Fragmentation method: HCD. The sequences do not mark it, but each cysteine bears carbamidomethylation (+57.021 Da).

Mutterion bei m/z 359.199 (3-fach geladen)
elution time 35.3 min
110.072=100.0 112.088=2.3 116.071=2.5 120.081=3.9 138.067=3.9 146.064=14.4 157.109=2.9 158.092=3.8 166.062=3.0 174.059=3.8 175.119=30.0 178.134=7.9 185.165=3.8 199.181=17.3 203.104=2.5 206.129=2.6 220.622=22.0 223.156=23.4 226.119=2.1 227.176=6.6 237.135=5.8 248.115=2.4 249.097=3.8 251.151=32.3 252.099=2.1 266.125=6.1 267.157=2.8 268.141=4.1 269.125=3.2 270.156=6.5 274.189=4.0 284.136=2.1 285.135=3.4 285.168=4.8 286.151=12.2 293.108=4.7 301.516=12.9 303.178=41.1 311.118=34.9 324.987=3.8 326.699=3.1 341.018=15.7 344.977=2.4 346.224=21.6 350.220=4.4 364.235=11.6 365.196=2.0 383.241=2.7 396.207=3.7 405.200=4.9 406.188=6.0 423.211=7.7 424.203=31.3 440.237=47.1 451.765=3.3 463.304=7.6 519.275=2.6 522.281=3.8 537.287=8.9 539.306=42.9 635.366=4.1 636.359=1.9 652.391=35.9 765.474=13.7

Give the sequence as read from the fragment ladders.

The neutral mass of the precursor (m/z 359.199, 3+) is 1074.575 Da.

The y series goes from the C-terminus, and its starting value is water plus a proton (19.018):
y1 175.119: +156.101 = R
y2 303.178: +128.059 = Q
y3 440.237: +137.059 = H
y4 539.306: +99.069 = V
y5 652.391: +113.085 = L/I
y6 765.474: +113.083 = L/I
From the last y ion to the intact peptide (MH+): 310.11 = perhaps M(+15.99) + Y (order unknown)

b series read N-terminus first; origin at a proton (1.007):
b1 174.059: +173.052 = M with the terminal +42.01
b2 311.118: +137.059 = H
b3 424.203: +113.085 = L/I
b4 537.287: +113.084 = L/I
b5 636.359: +99.072 = V
Gap between the last b ion and the whole peptide (MH+, less water): 421.21 = a gap, not read here

Matched peptide: [+42.0106]-MHLIVHQR. Calculated mass: 1074.576 Da. The steps do not tell L from I, so the letters chosen there are not shown by the ladders.

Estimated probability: 99%
Labelled peaks: 110.072: imm H; 440.237: y3; 539.306: y4; 303.178: y2; 652.391: y5; 311.118: b2; 251.151: HL internal; 424.203: b3; 175.119: y1; 223.156: HL-28 internal; 220.622: y3^2; 199.181: LI-28 internal; 146.064: a1; 765.474: y6; 301.516: y7^3; 286.151: y2-17; 364.235: HLI internal; 537.287: b4; 423.211: y3-17; 463.304: HLIV internal; 227.176: LI internal; 270.156: y4^2; 266.125: HQ internal; 406.188: b3-18; 237.135: VH internal; 285.168: y2-18; 293.108: b2-18; 350.220: IVH internal; 635.366: y5-17; 174.059: b1; 158.092: y1-17; 522.281: y4-17; 396.207: a3; 326.699: y5^2; 157.109: y1-18; 383.241: y6^2; 519.275: b4-18; 112.088: imm R-17; 365.196: VHQ internal; 636.359: b5